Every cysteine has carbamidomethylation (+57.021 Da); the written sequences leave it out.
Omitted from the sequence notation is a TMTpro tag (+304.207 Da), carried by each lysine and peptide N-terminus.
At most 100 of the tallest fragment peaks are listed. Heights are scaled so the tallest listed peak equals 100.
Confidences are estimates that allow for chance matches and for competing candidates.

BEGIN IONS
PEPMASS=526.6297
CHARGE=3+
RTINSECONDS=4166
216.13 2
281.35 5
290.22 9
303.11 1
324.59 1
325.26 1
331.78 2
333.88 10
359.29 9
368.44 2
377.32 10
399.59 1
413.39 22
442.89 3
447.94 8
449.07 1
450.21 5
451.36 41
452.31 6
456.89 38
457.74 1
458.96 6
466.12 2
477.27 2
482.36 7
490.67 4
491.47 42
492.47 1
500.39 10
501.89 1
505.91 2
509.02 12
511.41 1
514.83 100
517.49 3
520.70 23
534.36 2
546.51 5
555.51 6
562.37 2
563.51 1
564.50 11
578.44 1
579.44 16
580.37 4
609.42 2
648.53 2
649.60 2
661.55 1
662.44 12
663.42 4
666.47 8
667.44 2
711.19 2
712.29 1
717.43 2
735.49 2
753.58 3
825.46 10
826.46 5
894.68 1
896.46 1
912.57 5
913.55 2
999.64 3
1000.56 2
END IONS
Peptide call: GTAQYSSQK
Confidence in the match: confident
Molecular formula: C56[13C]14H114N14[15N]4O22 | Precursor mass error: -2.1 ppm | Intensity explained: 62% | From protein: Plakophilin-2 (PKP2, Q99959) | Precursor neutral mass: 1576.867 Da
Peaks accounted for: 491.47: b7-18^2+, 451.36: y1, 456.89: b6^2+, 520.70: p-18^3+, 413.39: b5^2+, 579.44: y2, 662.44: b4, 564.50: b8^2+, 825.46: b5, 377.32: y4^2+, 333.88: y3^2+, 500.39: b7^2+, 290.22: y2^2+, 447.94: b6-18^2+, 666.47: y3, 555.51: b8-18^2+, 452.31: y1 M+1, 458.96: y5^2+, 912.57: b6, 826.46: b5 M+1, 580.37: y2 M+1, 663.42: b4 M+1, 753.58: y4, 999.64: b7, 913.55: b6 M+1, 667.44: y3 M+1, 368.44: y4-18^2+, 1000.56: b7 M+1

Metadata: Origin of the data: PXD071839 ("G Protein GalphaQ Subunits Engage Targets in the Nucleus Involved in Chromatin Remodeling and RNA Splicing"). The biological source of the sample is Homo sapiens. Experimental condition: strain: HEK293A; material: cells; extract: streptavidin pulldown of biotinylated proteins; multiplexed conditions: Galphaq(Q209L)-TurboID, Galphaq(wild type)-TurboID, TurboID-CaaX control. The peptides result from digestion with trypsin. Mass spectrometer Orbitrap Fusion, fragmentation CID. Fragment masses are of low resolution, good to about 0.5 m/z.